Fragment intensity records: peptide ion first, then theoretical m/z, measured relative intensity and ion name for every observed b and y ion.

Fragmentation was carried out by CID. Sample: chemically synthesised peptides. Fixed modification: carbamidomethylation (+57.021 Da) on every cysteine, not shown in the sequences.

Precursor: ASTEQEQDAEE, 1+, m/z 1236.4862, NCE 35
• 591.2256 → 2 y5
• 646.2679 → 4 b6
• 720.2682 → 7 y6
• 774.3264 → 15 b7
• 848.3268 → 6 y7
• 889.3534 → 29 b8
• 960.3905 → 44 b9
• 977.3694 → 3 y8
• 1078.4171 → 3 y9
• 1089.4331 → 100 b10

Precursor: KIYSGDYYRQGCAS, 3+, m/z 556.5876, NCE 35
• 177.0870 → 3 y2
• 203.1284 → 1 b3²⁺
• 337.1176 → 2 y3
• 394.1391 → 2 y4
• 414.2003 → 1 b7²⁺
• 421.1847 → 2 y7²⁺
• 495.7320 → 5 b8²⁺
• 502.7164 → 2 y8²⁺
• 522.1977 → 45 y5
• 573.7825 → 36 b9²⁺
• 637.8118 → 15 b10²⁺
• 664.3301 → 7 b6
• 666.3226 → 20 b11²⁺
• 678.2988 → 8 y6
• 746.3379 → 91 b12²⁺
• 770.3303 → 2 y13²⁺
• 781.8564 → 100 b13²⁺
• 827.3934 → 6 b7
• 841.3621 → 1 y7

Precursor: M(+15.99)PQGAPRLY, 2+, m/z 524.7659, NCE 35
• 182.0812 → 39 y1
• 245.0954 → 21 b2
• 274.6632 → 14 y4²⁺
• 295.1652 → 11 y2
• 310.1818 → 11 y5²⁺
• 338.6925 → 5 y6²⁺
• 373.1540 → 24 b3
• 377.6869 → 9 b7²⁺
• 402.7218 → 38 y7²⁺
• 430.1755 → 7 b4
• 434.2289 → 62 b8²⁺
• 451.2664 → 42 y3
• 501.2126 → 36 b5
• 548.3191 → 100 y4
• 598.2654 → 2 b6
• 619.3562 → 18 y5
• 676.3777 → 98 y6
• 754.3665 → 6 b7
• 804.4363 → 41 y7
• 867.4506 → 23 b8
• 901.4890 → 8 y8

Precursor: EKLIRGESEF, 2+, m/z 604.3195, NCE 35
• 258.1448 → 3 b2
• 371.2289 → 7 b3
• 382.1609 → 10 y3
• 457.2587 → 17 b8²⁺
• 484.3130 → 7 b4
• 511.2035 → 13 y4
• 521.7800 → 100 b9²⁺
• 539.7982 → 23 y9²⁺
• 568.2249 → 10 y5
• 640.4141 → 7 b5
• 697.4355 → 7 b6
• 724.3260 → 17 y6
• 826.4781 → 13 b7
• 837.4101 → 17 y7
• 913.5101 → 7 b8
• 950.4942 → 27 y8
• 1042.5527 → 10 b9

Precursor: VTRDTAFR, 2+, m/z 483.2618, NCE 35
• 175.1190 → 45 y1
• 201.1234 → 18 b2
• 247.6397 → 1 y4²⁺
• 287.1532 → 5 b5²⁺
• 305.1532 → 10 y5²⁺
• 322.1874 → 9 y2
• 357.2245 → 16 b3
• 383.2037 → 21 y6²⁺
• 393.2245 → 15 y3
• 396.2060 → 5 b7²⁺
• 433.7276 → 19 y7²⁺
• 472.2514 → 97 b4
• 494.2722 → 100 y4
• 573.2991 → 16 b5
• 609.2991 → 69 y5
• 644.3362 → 39 b6
• 765.4002 → 16 y6
• 791.4046 → 92 b7
• 866.4479 → 2 y7

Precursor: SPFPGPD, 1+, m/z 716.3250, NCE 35
• 231.0975 → 18 y2
• 288.1190 → 10 y3
• 332.1605 → 2 b3
• 385.1718 → 100 y4
• 429.2133 → 1 b4
• 486.2347 → 8 b5
• 532.2402 → 53 y5
• 583.2875 → 2 b6
• 629.2930 → 2 y6

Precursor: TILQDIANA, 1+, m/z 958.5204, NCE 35
• 328.2231 → 1 b3
• 456.2816 → 22 b4
• 503.2460 → 9 y5
• 571.3086 → 21 b5
• 631.3046 → 17 y6
• 684.3926 → 85 b6
• 744.3887 → 49 y7
• 755.4298 → 68 b7
• 857.4727 → 7 y8
• 869.4727 → 100 b8

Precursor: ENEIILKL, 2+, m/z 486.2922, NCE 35
• 244.0928 → 5 b2
• 260.1969 → 100 y2
• 364.7495 → 5 y6²⁺
• 373.2809 → 98 y3
• 420.7449 → 47 b7²⁺
• 421.7709 → 22 y7²⁺
• 599.4490 → 30 y5
• 712.3876 → 30 b6
• 728.4916 → 24 y6
• 840.4825 → 23 b7
• 842.5346 → 2 y7

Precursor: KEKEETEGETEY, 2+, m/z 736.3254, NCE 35
• 258.1448 → 4 b2
• 373.1900 → 3 b6²⁺
• 386.2398 → 5 b3
• 412.1714 → 9 y3
• 466.2220 → 3 b8²⁺
• 515.2824 → 4 b4
• 530.7433 → 8 b9²⁺
• 541.2141 → 8 y4
• 581.2672 → 17 b10²⁺
• 598.2355 → 10 y5
• 607.7566 → 11 y10²⁺
• 644.3250 → 21 b5
• 645.7885 → 85 b11²⁺
• 672.2779 → 7 y11²⁺
• 727.2781 → 100 y6
• 745.3727 → 14 b6
• 828.3257 → 13 y7
• 874.4153 → 35 b7
• 931.4367 → 14 b8
• 957.3683 → 3 y8
• 1060.4794 → 46 b9
• 1161.5270 → 16 b10
• 1214.5059 → 6 y10
• 1343.5485 → 9 y11

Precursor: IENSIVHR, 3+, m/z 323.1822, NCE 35
• 156.5926 → 3 y2²⁺
• 175.1190 → 4 y1
• 206.1268 → 6 y3²⁺
• 243.1339 → 25 b2
• 262.6688 → 2 y4²⁺
• 306.1848 → 21 y5²⁺
• 312.1779 → 18 y2
• 363.2063 → 100 y6²⁺
• 397.2138 → 2 b7²⁺
• 411.2463 → 37 y3
• 427.7276 → 98 y7²⁺
• 444.2089 → 8 b4
• 524.3303 → 4 y4
• 557.2930 → 4 b5
• 611.3624 → 2 y5

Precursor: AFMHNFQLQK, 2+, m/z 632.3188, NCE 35
• 219.1128 → 5 b2
• 275.1714 → 10 y2
• 301.1312 → 3 b5²⁺
• 332.1949 → 4 y5²⁺
• 350.1533 → 4 b3
• 374.6654 → 3 b6²⁺
• 388.2554 → 18 y3
• 389.2163 → 8 y6²⁺
• 438.6947 → 8 b7²⁺
• 457.7458 → 75 y7²⁺
• 487.2122 → 31 b4
• 495.2367 → 3 b8²⁺
• 516.3140 → 16 y4
• 523.2660 → 100 y8²⁺
• 559.2660 → 9 b9²⁺
• 596.8002 → 43 y9²⁺
• 601.2551 → 61 b5
• 663.3824 → 43 y5
• 748.3235 → 24 b6
• 777.4254 → 86 y6
• 876.3821 → 40 b7
• 914.4843 → 59 y7
• 989.4662 → 46 b8
• 1045.5248 → 27 y8
• 1117.5248 → 48 b9

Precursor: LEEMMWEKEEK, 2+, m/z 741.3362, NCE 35
• 243.1339 → 17 b2
• 276.1554 → 16 y2
• 372.1765 → 27 b3
• 405.1980 → 10 y3
• 490.2313 → 5 y7²⁺
• 503.2170 → 15 b4
• 533.2930 → 40 y4
• 555.7515 → 18 y8²⁺
• 603.7621 → 3 b9²⁺
• 620.2728 → 92 y9²⁺
• 634.2575 → 9 b5
• 662.3356 → 34 y5
• 668.2834 → 6 b10²⁺
• 684.7941 → 27 y10²⁺
• 820.3368 → 13 b6
• 848.4149 → 100 y6
• 949.3794 → 19 b7
• 979.4553 → 71 y7
• 1077.4744 → 6 b8
• 1110.4958 → 47 y8
• 1206.5170 → 51 b9
• 1239.5385 → 44 y9
• 1335.5596 → 30 b10
• 1368.5811 → 2 y10

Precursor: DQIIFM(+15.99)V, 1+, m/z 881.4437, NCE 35
• 265.1216 → 5 y2
• 357.1768 → 20 b3
• 412.1901 → 67 y3
• 470.2609 → 24 b4
• 525.2741 → 36 y4
• 617.3293 → 54 b5
• 638.3582 → 29 y5
• 764.3647 → 100 b6
• 766.4167 → 3 y6

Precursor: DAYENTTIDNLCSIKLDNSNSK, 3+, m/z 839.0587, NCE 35
• 332.6485 → 1 y6²⁺
• 350.1347 → 9 b3
• 389.1905 → 1 y7²⁺
• 435.2198 → 1 y4
• 453.2380 → 6 y8²⁺
• 479.1772 → 10 b4
• 509.7800 → 3 y9²⁺
• 549.2627 → 6 y5
• 553.2960 → 9 y10²⁺
• 593.2202 → 10 b5
• 633.3113 → 25 y11²⁺
• 664.2897 → 7 y6
• 689.8534 → 8 y12²⁺
• 694.2679 → 16 b6
• 746.8749 → 29 y13²⁺
• 777.3737 → 100 y7
• 795.3156 → 27 b7
• 804.3883 → 100 y14²⁺
• 860.9304 → 60 y15²⁺
• 869.9012 → 2 b15²⁺
• 905.4687 → 4 y8
• 908.3996 → 8 b8
• 911.4542 → 92 y16²⁺
• 926.4433 → 5 b16²⁺
• 961.9780 → 64 y17²⁺
• 983.9568 → 6 b17²⁺
• 1018.9995 → 97 y18²⁺
• 1023.4266 → 5 b9
• 1040.9783 → 5 b18²⁺
• 1083.5208 → 80 y19²⁺
• 1084.4943 → 8 b19²⁺
• 1105.5848 → 3 y10
• 1137.4695 → 4 b10
• 1141.5157 → 4 b20²⁺
• 1165.0525 → 12 y20²⁺
• 1185.0317 → 6 b21²⁺
• 1200.5710 → 5 y21²⁺
• 1250.5536 → 3 b11
• 1265.6155 → 73 y11
• 1410.5842 → 2 b12
• 1610.7003 → 1 b14